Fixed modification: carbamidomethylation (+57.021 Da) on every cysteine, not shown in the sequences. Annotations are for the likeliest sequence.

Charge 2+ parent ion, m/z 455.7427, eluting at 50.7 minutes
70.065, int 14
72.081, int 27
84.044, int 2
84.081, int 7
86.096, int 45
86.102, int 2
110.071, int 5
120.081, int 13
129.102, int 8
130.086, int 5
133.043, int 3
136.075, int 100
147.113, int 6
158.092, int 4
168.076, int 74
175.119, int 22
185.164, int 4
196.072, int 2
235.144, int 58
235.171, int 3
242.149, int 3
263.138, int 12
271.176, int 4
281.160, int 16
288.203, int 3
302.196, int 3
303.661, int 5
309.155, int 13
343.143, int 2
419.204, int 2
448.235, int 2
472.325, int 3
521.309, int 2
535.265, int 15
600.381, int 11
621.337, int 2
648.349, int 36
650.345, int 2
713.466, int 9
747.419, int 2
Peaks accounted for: 175.119: y1, 288.203: y2, 448.235: y3, 535.265: y4, 648.349: y5, 747.419: y6, 263.138: b2, 158.092: y1-NH3, 271.176: y2-NH3, 235.144: a2, 72.081: Imm-V, 86.096: Imm-L/I, 133.043: Imm-C(cam), 136.075: Imm-Y
Candidate sequences: {"YVLSCLR": "high, 99%"}
Monoisotopic mass: 909.4742 Da
Mass error: -3.7 ppm
Intensity explained: 60%
Source protein: Bromodomain-containing protein 2 (BRD2, P25440)
Organism: Homo sapiens
Observed mass: 909.471 Da
Stretches of unproven order: none

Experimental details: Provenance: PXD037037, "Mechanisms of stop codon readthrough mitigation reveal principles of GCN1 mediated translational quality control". The study covers Caenorhabditis elegans and Homo sapiens. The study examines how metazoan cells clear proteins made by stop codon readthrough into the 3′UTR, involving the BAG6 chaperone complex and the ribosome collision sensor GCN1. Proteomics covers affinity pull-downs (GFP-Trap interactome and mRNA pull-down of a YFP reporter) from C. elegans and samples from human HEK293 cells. Protease: trypsin. The mass spectrometer used was Q Exactive HF, with HCD as the fragmentation method.